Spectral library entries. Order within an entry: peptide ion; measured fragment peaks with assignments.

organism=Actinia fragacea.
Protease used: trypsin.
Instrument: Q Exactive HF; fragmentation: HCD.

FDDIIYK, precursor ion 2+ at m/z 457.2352
m/z=102.055 rel=3
m/z=103.054 rel=3
m/z=110.071 rel=2
m/z=120.080 rel=100 id=Imm-F
m/z=129.102 rel=13 id=y1-H2O+
m/z=130.086 rel=6 id=y1-NH3+
m/z=136.075 rel=5 id=Imm-Y
m/z=147.112 rel=13 id=y1+
m/z=157.133 rel=2
m/z=173.128 rel=2
m/z=175.118 rel=1
m/z=191.117 rel=2
m/z=199.143 rel=1
m/z=201.122 rel=5 id=internal DI-CO
m/z=217.081 rel=1
m/z=217.096 rel=9
m/z=226.153 rel=2
m/z=227.101 rel=3
m/z=227.174 rel=1 id=internal II
m/z=229.117 rel=7 id=internal DI
m/z=231.060 rel=1 id=internal DD
m/z=235.107 rel=10 id=a2+
m/z=240.133 rel=1
m/z=244.164 rel=10
m/z=249.158 rel=2
m/z=258.143 rel=1
m/z=263.101 rel=5 id=b2+
m/z=292.164 rel=3 id=y2-H2O+
m/z=310.174 rel=25 id=y2+
m/z=316.149 rel=4
m/z=340.184 rel=1
m/z=342.201 rel=5 id=internal DII
m/z=344.143 rel=15 id=internal DDI
m/z=357.248 rel=2
m/z=378.127 rel=8 id=b3+
m/z=423.258 rel=8 id=y3+
m/z=445.207 rel=1
m/z=463.217 rel=2 id=a4+
m/z=484.237 rel=3
m/z=491.211 rel=1 id=b4+
m/z=536.342 rel=4 id=y4+
m/z=555.384 rel=1
m/z=597.320 rel=1
m/z=651.367 rel=10 id=y5+
m/z=766.393 rel=17 id=y6+
How sure: very high, 99%

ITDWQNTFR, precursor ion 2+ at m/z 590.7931
m/z=101.071 rel=5 id=Imm-Q
m/z=102.056 rel=4
m/z=110.072 rel=8
m/z=120.081 rel=11 id=Imm-F
m/z=129.103 rel=19
m/z=130.066 rel=5
m/z=130.087 rel=6
m/z=133.044 rel=4
m/z=136.076 rel=32
m/z=142.123 rel=11
m/z=143.118 rel=4
m/z=147.113 rel=8
m/z=155.082 rel=4
m/z=158.093 rel=4 id=y1-NH3+
m/z=159.092 rel=22 id=Imm-W
m/z=173.129 rel=8
m/z=175.119 rel=13 id=y1+
m/z=182.082 rel=3
m/z=187.144 rel=27 id=a2+
m/z=189.087 rel=4 id=internal TD-CO
m/z=197.129 rel=6 id=b2-H2O+
m/z=201.124 rel=8
m/z=212.103 rel=6
m/z=213.088 rel=4
m/z=213.160 rel=3
m/z=215.140 rel=15 id=b2+
m/z=217.083 rel=4 id=internal TD
m/z=226.155 rel=4
m/z=229.118 rel=5
m/z=233.129 rel=3
m/z=249.160 rel=4
m/z=260.108 rel=4
m/z=274.119 rel=6 id=internal DW-CO
m/z=279.134 rel=100
m/z=302.114 rel=4 id=internal DW
m/z=307.143 rel=3
m/z=312.156 rel=7 id=b3-H2O+
m/z=322.188 rel=7 id=y2+
m/z=330.165 rel=5 id=b3+
m/z=340.198 rel=5
m/z=385.134 rel=7
m/z=399.167 rel=5
m/z=423.235 rel=4 id=y3+
m/z=424.182 rel=3
m/z=522.267 rel=3
m/z=537.279 rel=15 id=y4+
m/z=552.276 rel=4
m/z=553.778 rel=5
m/z=648.315 rel=5 id=y5-NH3+
m/z=665.337 rel=25 id=y5+
m/z=709.300 rel=4
m/z=738.357 rel=11
m/z=752.318 rel=4
m/z=786.392 rel=4
m/z=851.415 rel=35 id=y6+
m/z=873.426 rel=8
m/z=884.399 rel=4
m/z=901.420 rel=31
m/z=952.438 rel=5
m/z=966.441 rel=51 id=y7+
m/z=1049.470 rel=3 id=y8-H2O+
m/z=1050.467 rel=4 id=y8-NH3+
m/z=1067.488 rel=39 id=y8+
m/z=1106.542 rel=4
How sure: very high, 99%

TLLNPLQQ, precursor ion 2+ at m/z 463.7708
m/z=101.072 rel=50 id=Imm-Q
m/z=102.055 rel=17
m/z=104.053 rel=22
m/z=110.072 rel=13
m/z=120.081 rel=54
m/z=129.103 rel=19
m/z=130.050 rel=78 id=y1-NH3+
m/z=132.102 rel=7
m/z=136.076 rel=29
m/z=143.118 rel=8
m/z=147.077 rel=94 id=y1+
m/z=147.113 rel=13
m/z=169.134 rel=6
m/z=173.129 rel=8
m/z=175.119 rel=23
m/z=183.114 rel=8
m/z=183.150 rel=36
m/z=185.129 rel=7
m/z=187.108 rel=8
m/z=187.144 rel=100 id=a2+
m/z=191.118 rel=13
m/z=197.129 rel=10 id=b2-H2O+
m/z=201.124 rel=12
m/z=211.144 rel=34
m/z=212.103 rel=8
m/z=215.139 rel=61 id=b2+
m/z=219.113 rel=31
m/z=223.071 rel=10
m/z=228.135 rel=18
m/z=232.141 rel=8
m/z=240.098 rel=18
m/z=241.082 rel=20
m/z=242.151 rel=11
m/z=245.186 rel=20
m/z=257.125 rel=45 id=y2-H2O+
m/z=258.109 rel=39 id=y2-NH3+
m/z=260.198 rel=7
m/z=275.136 rel=13 id=y2+
m/z=294.181 rel=12
m/z=303.793 rel=16
m/z=305.159 rel=7
m/z=308.159 rel=10
m/z=322.187 rel=10
m/z=325.188 rel=17 id=internal LNP
m/z=328.223 rel=17 id=b3+
m/z=339.203 rel=44 id=internal PLQ
m/z=341.217 rel=7 id=internal LLN
m/z=360.027 rel=7
m/z=438.269 rel=7 id=internal LLNP
m/z=442.266 rel=31 id=b4+
m/z=459.268 rel=8
m/z=468.246 rel=12 id=y4-NH3+
m/z=474.525 rel=7
m/z=479.157 rel=9
m/z=485.272 rel=25 id=y4+
m/z=521.308 rel=9 id=b5-H2O+
m/z=522.294 rel=14 id=b5-NH3+
m/z=534.672 rel=10
m/z=538.261 rel=19
m/z=539.317 rel=10 id=b5+
m/z=543.684 rel=9
m/z=585.359 rel=9
m/z=588.237 rel=7
m/z=669.300 rel=7
How sure: very high, 99%

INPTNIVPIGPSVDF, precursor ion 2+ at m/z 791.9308
m/z=101.071 rel=14
m/z=120.081 rel=100 id=Imm-F
m/z=129.103 rel=16
m/z=133.043 rel=18
m/z=136.076 rel=19
m/z=147.113 rel=20
m/z=176.108 rel=20
m/z=185.092 rel=16
m/z=187.071 rel=18
m/z=200.140 rel=70 id=a2+
m/z=201.124 rel=16
m/z=221.129 rel=27
m/z=228.135 rel=51 id=b2+
m/z=229.155 rel=15
m/z=231.113 rel=67
m/z=242.114 rel=14 id=internal GPS
m/z=249.124 rel=32
m/z=270.109 rel=45
m/z=288.119 rel=28
m/z=313.151 rel=23 id=internal NPT
m/z=323.172 rel=18
m/z=327.204 rel=24 id=internal NIV
m/z=330.181 rel=72
m/z=341.182 rel=15 id=internal GPSV
m/z=344.109 rel=16
m/z=348.192 rel=19
m/z=365.219 rel=15 id=internal PIGP
m/z=369.177 rel=21
m/z=398.239 rel=16 id=a4+
m/z=418.139 rel=14
m/z=426.235 rel=39 id=b4+
m/z=456.208 rel=17
m/z=463.253 rel=20
m/z=480.246 rel=26
m/z=525.303 rel=21 id=internal PTNIV
m/z=531.223 rel=15
m/z=533.309 rel=29
m/z=540.277 rel=25 id=b5+
m/z=564.256 rel=14
m/z=593.328 rel=15
m/z=621.288 rel=41 id=y6+
m/z=639.344 rel=16
m/z=653.364 rel=17 id=b6+
m/z=666.346 rel=19
m/z=677.384 rel=15
m/z=706.416 rel=15
m/z=718.372 rel=23
m/z=752.435 rel=17 id=b7+
m/z=831.425 rel=82 id=y8+
m/z=835.457 rel=23
m/z=865.441 rel=22
m/z=895.488 rel=14
m/z=930.490 rel=16 id=y9+
m/z=946.485 rel=16
m/z=962.454 rel=16
m/z=963.509 rel=21
m/z=978.523 rel=18
m/z=1024.531 rel=22
m/z=1049.560 rel=21
m/z=1123.543 rel=70
m/z=1196.630 rel=28
m/z=1236.629 rel=49
m/z=1251.528 rel=29
m/z=1335.697 rel=17
How sure: very high, 99%

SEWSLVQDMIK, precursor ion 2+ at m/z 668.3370
m/z=102.055 rel=4 id=Imm-E
m/z=120.081 rel=59
m/z=126.055 rel=7
m/z=129.103 rel=22 id=y1-H2O+
m/z=130.065 rel=14
m/z=130.087 rel=10 id=y1-NH3+
m/z=132.081 rel=4
m/z=133.043 rel=10
m/z=136.076 rel=7
m/z=141.102 rel=6
m/z=147.113 rel=20 id=y1+
m/z=154.050 rel=7
m/z=157.097 rel=4
m/z=159.092 rel=100 id=Imm-W
m/z=169.097 rel=6
m/z=170.060 rel=4
m/z=171.077 rel=8
m/z=187.087 rel=6
m/z=189.087 rel=31 id=a2+
m/z=190.082 rel=7
m/z=201.123 rel=7 id=internal SL
m/z=211.145 rel=4
m/z=217.082 rel=25 id=b2+
m/z=217.134 rel=4
m/z=228.134 rel=4 id=internal VQ
m/z=229.118 rel=4
m/z=244.093 rel=5 id=internal QD
m/z=256.109 rel=5 id=internal WS-H2O
m/z=257.092 rel=5
m/z=260.197 rel=12 id=y2+
m/z=274.119 rel=7 id=internal WS
m/z=333.086 rel=6
m/z=343.161 rel=9 id=internal VQD
m/z=369.193 rel=4
m/z=375.134 rel=7 id=internal QDM
m/z=385.149 rel=3 id=b3-H2O+
m/z=391.239 rel=7 id=y3+
m/z=403.162 rel=7 id=b3+
m/z=456.245 rel=4 id=internal LVQD
m/z=472.182 rel=6 id=b4-H2O+
m/z=474.202 rel=6 id=internal VQDM
m/z=490.194 rel=5 id=b4+
m/z=506.264 rel=9 id=y4+
m/z=516.790 rel=17
m/z=543.278 rel=5
m/z=551.783 rel=4 id=y9-NH3++
m/z=586.375 rel=4
m/z=587.284 rel=6
m/z=634.323 rel=17 id=y5+
m/z=660.299 rel=5
m/z=678.382 rel=4
m/z=700.362 rel=5
m/z=733.388 rel=25 id=y6+
m/z=750.440 rel=4
m/z=773.381 rel=6
m/z=799.431 rel=7
m/z=811.431 rel=4
m/z=846.476 rel=19 id=y7+
m/z=864.480 rel=9
m/z=933.506 rel=28 id=y8+
m/z=1003.569 rel=4
m/z=1032.573 rel=13
m/z=1034.529 rel=7
m/z=1119.584 rel=12 id=y9+
How sure: very high, 99%